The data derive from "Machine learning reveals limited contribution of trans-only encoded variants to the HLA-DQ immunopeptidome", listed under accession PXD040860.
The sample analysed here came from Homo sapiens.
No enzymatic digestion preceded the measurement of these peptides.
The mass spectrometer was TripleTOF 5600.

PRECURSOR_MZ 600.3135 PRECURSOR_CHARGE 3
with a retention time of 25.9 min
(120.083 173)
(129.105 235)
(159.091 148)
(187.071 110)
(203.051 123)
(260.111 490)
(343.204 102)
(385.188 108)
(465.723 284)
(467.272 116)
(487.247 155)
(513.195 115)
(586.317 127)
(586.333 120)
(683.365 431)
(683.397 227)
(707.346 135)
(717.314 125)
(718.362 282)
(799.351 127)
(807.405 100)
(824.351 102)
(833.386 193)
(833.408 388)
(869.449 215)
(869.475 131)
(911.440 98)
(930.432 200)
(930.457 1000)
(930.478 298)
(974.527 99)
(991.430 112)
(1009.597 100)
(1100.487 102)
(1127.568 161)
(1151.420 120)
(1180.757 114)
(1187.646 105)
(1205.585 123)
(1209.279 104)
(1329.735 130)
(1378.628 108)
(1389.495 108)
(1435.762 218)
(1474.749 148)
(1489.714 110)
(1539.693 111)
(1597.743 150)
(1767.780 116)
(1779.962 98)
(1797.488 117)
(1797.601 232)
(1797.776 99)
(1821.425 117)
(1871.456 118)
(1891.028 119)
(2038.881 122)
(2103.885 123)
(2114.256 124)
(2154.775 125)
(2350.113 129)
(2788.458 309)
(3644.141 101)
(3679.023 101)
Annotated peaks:
y6+: 718.362
y7+: 833.408
y8+: 930.457
y8++: 465.723
b2+: 187.071
b6+: 586.317
b7+: 683.365
b8+: 869.449
internal TPW: 385.188
Imm-W: 159.091
Best match: ADGKITPWPDSRDLDL
Confidence: 90%
Other contenders: none found
Modifications: none
Calculated monoisotopic mass: 1797.8897 Da
Mass error: +16.1 ppm
Backbone bonds with an ion: 6 of 15
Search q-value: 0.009
Protein match: Cannabinoid receptor 2 (CNR2, P34972)
Residues: 342-357
Taxon: Homo sapiens
Stretches of unproven order: A1-D2, G3-T6, S11-L16